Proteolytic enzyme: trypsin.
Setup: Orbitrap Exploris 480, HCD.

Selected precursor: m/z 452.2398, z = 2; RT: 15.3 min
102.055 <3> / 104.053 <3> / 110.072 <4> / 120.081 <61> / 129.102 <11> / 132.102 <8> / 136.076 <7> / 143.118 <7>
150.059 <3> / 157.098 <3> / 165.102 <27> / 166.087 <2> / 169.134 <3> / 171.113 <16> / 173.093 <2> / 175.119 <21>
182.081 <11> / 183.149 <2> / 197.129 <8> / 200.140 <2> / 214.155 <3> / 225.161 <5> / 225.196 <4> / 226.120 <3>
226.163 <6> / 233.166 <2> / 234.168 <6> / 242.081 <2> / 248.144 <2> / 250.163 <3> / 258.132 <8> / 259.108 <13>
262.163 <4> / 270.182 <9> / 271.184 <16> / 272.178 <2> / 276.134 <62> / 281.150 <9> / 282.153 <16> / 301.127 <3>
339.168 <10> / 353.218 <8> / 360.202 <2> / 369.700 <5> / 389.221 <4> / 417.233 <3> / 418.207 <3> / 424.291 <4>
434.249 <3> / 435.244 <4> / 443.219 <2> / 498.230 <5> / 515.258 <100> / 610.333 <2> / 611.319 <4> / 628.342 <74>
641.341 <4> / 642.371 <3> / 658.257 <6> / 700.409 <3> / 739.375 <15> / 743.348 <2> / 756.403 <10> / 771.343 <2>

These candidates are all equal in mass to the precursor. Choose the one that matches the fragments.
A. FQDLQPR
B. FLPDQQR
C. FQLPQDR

C
Matches among the b and y ions: 4 for A, 2 for B and 8 for C.

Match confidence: secure
Assigned peaks: 175.119 [y1], 418.207 [y3], 515.258 [y4], 258.132 [y4++], 628.342 [y5], 756.403 [y6], 276.134 [b2], 389.221 [b3], 498.230 [y4-NH3], 610.333 [y5-H2O], 611.319 [y5-NH3], 739.375 [y6-NH3], 369.700 [y6-H2O++], 259.108 [b2-NH3], 226.120 [int(PQ)], 120.081 [imm F]